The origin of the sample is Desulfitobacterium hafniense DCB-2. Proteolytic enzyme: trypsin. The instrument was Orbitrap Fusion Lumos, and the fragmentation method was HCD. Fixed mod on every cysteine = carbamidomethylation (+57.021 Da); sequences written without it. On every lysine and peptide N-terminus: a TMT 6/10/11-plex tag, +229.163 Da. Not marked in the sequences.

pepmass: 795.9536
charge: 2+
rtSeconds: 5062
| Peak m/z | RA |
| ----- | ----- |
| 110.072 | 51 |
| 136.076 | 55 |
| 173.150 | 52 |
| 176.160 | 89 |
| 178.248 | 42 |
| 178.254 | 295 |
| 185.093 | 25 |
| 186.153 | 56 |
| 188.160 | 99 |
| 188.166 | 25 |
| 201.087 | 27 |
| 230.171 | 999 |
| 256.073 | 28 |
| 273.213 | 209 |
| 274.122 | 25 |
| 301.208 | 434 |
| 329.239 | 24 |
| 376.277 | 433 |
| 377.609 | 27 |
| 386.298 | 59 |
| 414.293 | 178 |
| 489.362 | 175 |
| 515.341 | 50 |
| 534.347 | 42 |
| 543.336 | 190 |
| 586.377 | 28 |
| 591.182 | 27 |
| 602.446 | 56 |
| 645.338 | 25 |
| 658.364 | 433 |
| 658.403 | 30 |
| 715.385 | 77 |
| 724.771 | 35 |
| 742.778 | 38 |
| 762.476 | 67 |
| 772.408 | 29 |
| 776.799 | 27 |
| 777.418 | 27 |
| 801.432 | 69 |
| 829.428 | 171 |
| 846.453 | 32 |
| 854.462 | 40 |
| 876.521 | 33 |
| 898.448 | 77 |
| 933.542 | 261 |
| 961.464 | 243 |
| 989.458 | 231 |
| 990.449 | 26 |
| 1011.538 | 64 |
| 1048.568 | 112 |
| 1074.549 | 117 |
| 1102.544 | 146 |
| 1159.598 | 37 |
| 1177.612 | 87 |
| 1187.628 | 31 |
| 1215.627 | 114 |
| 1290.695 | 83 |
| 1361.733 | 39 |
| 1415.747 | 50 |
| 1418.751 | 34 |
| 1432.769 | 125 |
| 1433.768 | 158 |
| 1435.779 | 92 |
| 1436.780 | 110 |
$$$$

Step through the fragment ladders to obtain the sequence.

Precursor m/z = 795.9536, charge = 2+, neutral mass = 1589.893 Da.

The y series is read from the C-terminus and starts from water plus a proton (19.018):
y1 376.277: +357.259 = K(+229.16)
y2 489.362: +113.085 = L/I
y3 602.446: +113.084 = L/I
y4 762.476: +160.030 = C(+57.02)
y5 876.521: +114.045 = N
y6 933.542: +57.021 = G
y7 1048.568: +115.026 = D
y8 1177.612: +129.044 = E
y9 1290.695: +113.083 = L/I
Step from the final y ion to the whole peptide (MH+): 300.20 = A with the terminal +229.16

From a start of one proton (1.007), the b ions read from the N-terminal end:
b1 301.208: +300.201 = A with the terminal +229.16
b2 414.293: +113.085 = L/I
b3 543.336: +129.043 = E
b4 658.364: +115.028 = D
b5 715.385: +57.021 = G
b6 829.428: +114.043 = N
b7 989.458: +160.030 = C(+57.02)
b8 1102.544: +113.086 = L/I
b9 1215.627: +113.083 = L/I
From the last b ion up to MH+ less water: 357.26 = K(+229.16)

The match is the peptide ALEDGNCLLK. Its calculated mass is 1589.885 Da. Telling L from I takes more than these masses.

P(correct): 99%
Peak identities: [(230.171, "whole tag"), (273.213, "a1"), (274.122, "CL internal"), (301.208, "b1"), (376.277, "y1"), (386.298, "a2"), (414.293, "b2"), (489.362, "y2"), (515.341, "a3"), (543.336, "b3"), (602.446, "y3"), (658.364, "b4"), (715.385, "b5"), (762.476, "y4"), (801.432, "a6"), (829.428, "b6"), (876.521, "y5"), (933.542, "y6"), (961.464, "a7"), (989.458, "b7"), (1048.568, "y7"), (1074.549, "a8"), (1102.544, "b8"), (1159.598, "y8-H2O"), (1177.612, "y8"), (1187.628, "a9"), (1215.627, "b9"), (1290.695, "y9")]